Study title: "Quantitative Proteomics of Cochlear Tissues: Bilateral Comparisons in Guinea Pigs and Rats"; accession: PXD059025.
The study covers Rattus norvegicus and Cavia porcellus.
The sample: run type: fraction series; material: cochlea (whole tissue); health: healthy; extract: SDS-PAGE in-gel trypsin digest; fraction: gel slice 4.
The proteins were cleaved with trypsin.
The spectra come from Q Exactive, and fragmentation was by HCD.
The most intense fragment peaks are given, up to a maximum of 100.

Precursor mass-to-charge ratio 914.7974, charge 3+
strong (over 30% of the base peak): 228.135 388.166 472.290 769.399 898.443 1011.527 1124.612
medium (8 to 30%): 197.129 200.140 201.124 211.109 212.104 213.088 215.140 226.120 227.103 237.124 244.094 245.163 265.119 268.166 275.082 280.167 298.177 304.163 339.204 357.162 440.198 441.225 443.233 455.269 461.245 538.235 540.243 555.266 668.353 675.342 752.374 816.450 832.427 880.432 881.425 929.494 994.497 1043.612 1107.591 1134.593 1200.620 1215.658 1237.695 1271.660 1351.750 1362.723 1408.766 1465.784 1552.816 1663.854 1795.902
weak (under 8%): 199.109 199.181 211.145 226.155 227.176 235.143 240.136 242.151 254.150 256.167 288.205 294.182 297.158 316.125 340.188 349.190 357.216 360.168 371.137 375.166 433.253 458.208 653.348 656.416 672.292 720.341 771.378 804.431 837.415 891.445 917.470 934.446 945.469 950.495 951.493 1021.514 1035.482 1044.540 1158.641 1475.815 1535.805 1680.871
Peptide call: LNC[Carbamidomethyl]PVTYVDQSGGNIIIETLNHER
Probability correct: 0.99
Could also be: nothing close
Modified residues: carbamidomethylation on C3 | Formula: C117H188N34O40S | Precursor error: +9.5 ppm | Explained intensity: 63% | Bond coverage: 17 of 23 | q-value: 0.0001 | Observed mass: 2741.370 Da | Stretches of unproven order: L1-N2, P4-V8, E23-R24
Annotated peaks:
- 197.129: internal PV
- 199.181: internal II-CO
- 200.140: a2
- 201.124: internal VT
- 211.109: b2-NH3
- 215.140: internal TL
- 227.176: internal II
- 228.135: b2
- 237.124: internal TY-CO
- 244.094: internal DQ
- 265.119: internal TY
- 275.082: internal NC[Carbamidomethyl]
- 280.167: internal PVT-H2O
- 298.177: internal PVT
- 304.163: y2
- 316.125: internal SGGN
- 357.162: internal C[Carbamidomethyl]PV
- 360.168: a3
- 371.137: b3-NH3
- 388.166: b3
- 441.225: y3
- 458.208: internal C[Carbamidomethyl]PVT
- 461.245: internal PVTY
- 538.235: y4-NH3
- 555.266: y4
- 668.353: y5
- 675.342: internal PVTYVD
- 752.374: y6-NH3
- 769.399: y6
- 832.427: y15-NH3^2
- 880.432: y7-H2O
- 898.443: y7
- 994.497: y8-NH3
- 1011.527: y8
- 1107.591: y9-NH3
- 1124.612: y9
- 1237.695: y10
- 1351.750: y11
- 1408.766: y12
- 1465.784: y13
- 1552.816: y14
- 1663.854: y15-NH3
- 1680.871: y15
- 1795.902: y16